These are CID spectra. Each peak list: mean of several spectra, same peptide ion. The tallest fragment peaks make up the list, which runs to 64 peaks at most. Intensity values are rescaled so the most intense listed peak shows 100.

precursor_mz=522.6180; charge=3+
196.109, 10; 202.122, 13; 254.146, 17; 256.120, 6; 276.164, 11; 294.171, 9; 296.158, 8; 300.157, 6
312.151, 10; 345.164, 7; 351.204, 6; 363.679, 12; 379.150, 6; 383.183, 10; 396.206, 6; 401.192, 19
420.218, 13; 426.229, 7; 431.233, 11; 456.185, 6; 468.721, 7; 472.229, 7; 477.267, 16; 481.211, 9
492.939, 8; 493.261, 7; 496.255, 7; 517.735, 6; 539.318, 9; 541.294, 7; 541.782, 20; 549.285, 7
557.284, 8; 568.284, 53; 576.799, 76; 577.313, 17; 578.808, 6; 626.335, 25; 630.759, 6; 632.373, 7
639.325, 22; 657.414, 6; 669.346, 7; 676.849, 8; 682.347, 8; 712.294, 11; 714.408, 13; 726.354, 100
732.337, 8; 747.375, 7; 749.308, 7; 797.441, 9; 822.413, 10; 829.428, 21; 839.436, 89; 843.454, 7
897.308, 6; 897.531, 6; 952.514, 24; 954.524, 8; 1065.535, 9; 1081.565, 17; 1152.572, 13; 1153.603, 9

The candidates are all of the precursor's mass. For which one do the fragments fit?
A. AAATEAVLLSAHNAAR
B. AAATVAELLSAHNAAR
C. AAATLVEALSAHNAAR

Result: B, AAATVAELLSAHNAAR. Matched b and y ion counts: 10 for A, 14 for B and 9 for C.

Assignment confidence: firm
What each peak is:
196.109,b3-H2O
300.157,y3-NH3
363.679,y7++
401.192,internal TVAE
420.218,y8++
431.233,y4
541.294,y10++
568.284,y5
576.799,y11++
626.335,y12++
639.325,y6
676.849,y13++
726.354,y7
822.413,y8-NH3
839.436,y8
952.514,y9
1081.565,y10
1152.572,y11